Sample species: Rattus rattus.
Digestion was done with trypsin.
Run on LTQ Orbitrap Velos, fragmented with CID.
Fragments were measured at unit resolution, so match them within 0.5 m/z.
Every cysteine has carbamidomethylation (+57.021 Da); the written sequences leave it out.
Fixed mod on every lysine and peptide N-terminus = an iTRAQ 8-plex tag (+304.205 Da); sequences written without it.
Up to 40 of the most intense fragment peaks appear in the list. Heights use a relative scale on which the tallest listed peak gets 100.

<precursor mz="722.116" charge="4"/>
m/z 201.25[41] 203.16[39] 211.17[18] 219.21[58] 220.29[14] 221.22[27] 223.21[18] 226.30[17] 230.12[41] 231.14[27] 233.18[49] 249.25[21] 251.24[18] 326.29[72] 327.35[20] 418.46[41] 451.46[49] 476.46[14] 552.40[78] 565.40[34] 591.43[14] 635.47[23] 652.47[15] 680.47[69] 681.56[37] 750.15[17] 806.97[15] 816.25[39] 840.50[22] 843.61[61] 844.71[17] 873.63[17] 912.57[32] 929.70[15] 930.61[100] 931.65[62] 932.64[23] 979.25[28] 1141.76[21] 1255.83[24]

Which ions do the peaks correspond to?
451.46 = y1 +K, 226.30 = y1(2+), 552.40 = y2 +T, 816.25 = y11(2+), 873.63 = y12(2+) +D, 418.46 = b1 +I, 565.40 = b2 +F, 680.47 = b3 +D, 843.61 = b4 +Y, 930.61 = b5 +S, 1255.83 = b8 +PLD, 912.57 = b5-H2O, 652.47 = a3, 681.56 = b3 isotope, 844.71 = b4 isotope, 931.65 = b5 isotope

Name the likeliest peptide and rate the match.
IFDYSPLDPTQDFNTQM[+15.9949]TK [99%]

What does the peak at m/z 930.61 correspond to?
m/z 930.61 is identified as b5, representing the first 5 residues (IFDYS), charge 1+.

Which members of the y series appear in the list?
y1, y2, y11 and y12.

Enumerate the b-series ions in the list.
b1, b2, b3, b4, b5 and b8.

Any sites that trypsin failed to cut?
No missed sites.